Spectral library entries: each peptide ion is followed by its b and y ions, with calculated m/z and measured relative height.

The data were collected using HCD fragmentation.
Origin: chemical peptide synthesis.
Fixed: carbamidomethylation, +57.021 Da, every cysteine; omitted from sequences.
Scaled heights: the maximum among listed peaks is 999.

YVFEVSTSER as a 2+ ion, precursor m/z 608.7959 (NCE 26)
MZ:175.119; rel:32; annotation:y1,
MZ:263.139; rel:341; annotation:b2,
MZ:391.194; rel:42; annotation:y3,
MZ:410.207; rel:59; annotation:b3,
MZ:477.730; rel:105; annotation:y8^2+,
MZ:492.241; rel:55; annotation:y4,
MZ:539.250; rel:91; annotation:b4,
MZ:579.273; rel:313; annotation:y5,
MZ:638.318; rel:38; annotation:b5,
MZ:678.342; rel:306; annotation:y6,
MZ:807.384; rel:266; annotation:y7,
MZ:954.453; rel:999; annotation:y8,
MZ:1053.521; rel:55; annotation:y9

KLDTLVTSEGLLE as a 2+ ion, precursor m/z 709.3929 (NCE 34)
MZ:148.060; rel:532; annotation:y1,
MZ:242.186; rel:26; annotation:b2,
MZ:261.145; rel:999; annotation:y2,
MZ:335.710; rel:9; annotation:b6^2+,
MZ:357.213; rel:72; annotation:b3,
MZ:374.229; rel:18; annotation:y3,
MZ:386.234; rel:20; annotation:b7^2+,
MZ:429.750; rel:5; annotation:b8^2+,
MZ:431.250; rel:17; annotation:y4,
MZ:458.261; rel:37; annotation:b4,
MZ:494.271; rel:20; annotation:b9^2+,
MZ:522.782; rel:70; annotation:b10^2+,
MZ:560.293; rel:16; annotation:y5,
MZ:571.345; rel:139; annotation:b5,
MZ:579.324; rel:8; annotation:b11^2+,
MZ:647.325; rel:12; annotation:y6,
MZ:670.413; rel:272; annotation:b6,
MZ:748.372; rel:16; annotation:y7,
MZ:771.461; rel:111; annotation:b7,
MZ:858.493; rel:51; annotation:b8,
MZ:987.536; rel:45; annotation:b9,
MZ:1044.557; rel:486; annotation:b10,
MZ:1157.641; rel:341; annotation:b11,
MZ:1270.725; rel:17; annotation:b12

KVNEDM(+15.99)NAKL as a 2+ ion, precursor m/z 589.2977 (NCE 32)
MZ:132.102; rel:74; annotation:y1,
MZ:228.171; rel:289; annotation:b2,
MZ:260.197; rel:843; annotation:y2,
MZ:331.234; rel:159; annotation:y3,
MZ:342.214; rel:142; annotation:b3,
MZ:367.163; rel:103; annotation:b6^2+,
MZ:424.184; rel:122; annotation:b7^2+,
MZ:445.277; rel:113; annotation:y4,
MZ:459.703; rel:94; annotation:b8^2+,
MZ:471.256; rel:172; annotation:b4,
MZ:523.750; rel:51; annotation:b9^2+,
MZ:525.250; rel:18; annotation:y9^2+,
MZ:586.283; rel:409; annotation:b5,
MZ:592.312; rel:256; annotation:y5,
MZ:707.339; rel:189; annotation:y6,
MZ:733.319; rel:325; annotation:b6,
MZ:836.382; rel:253; annotation:y7,
MZ:847.361; rel:544; annotation:b7,
MZ:918.399; rel:916; annotation:b8,
MZ:950.425; rel:999; annotation:y8,
MZ:1046.494; rel:43; annotation:b9,
MZ:1049.493; rel:413; annotation:y9

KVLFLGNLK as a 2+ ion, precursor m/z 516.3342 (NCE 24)
MZ:147.113; rel:81; annotation:y1,
MZ:228.171; rel:204; annotation:b2,
MZ:260.197; rel:16; annotation:y2,
MZ:341.255; rel:97; annotation:b3,
MZ:374.240; rel:18; annotation:y3,
MZ:431.261; rel:124; annotation:y4,
MZ:452.287; rel:14; annotation:y8^2+,
MZ:488.323; rel:42; annotation:b4,
MZ:544.345; rel:130; annotation:y5,
MZ:601.407; rel:66; annotation:b5,
MZ:658.429; rel:15; annotation:b6,
MZ:691.414; rel:327; annotation:y6,
MZ:772.472; rel:38; annotation:b7,
MZ:804.498; rel:999; annotation:y7,
MZ:885.556; rel:91; annotation:b8,
MZ:903.566; rel:612; annotation:y8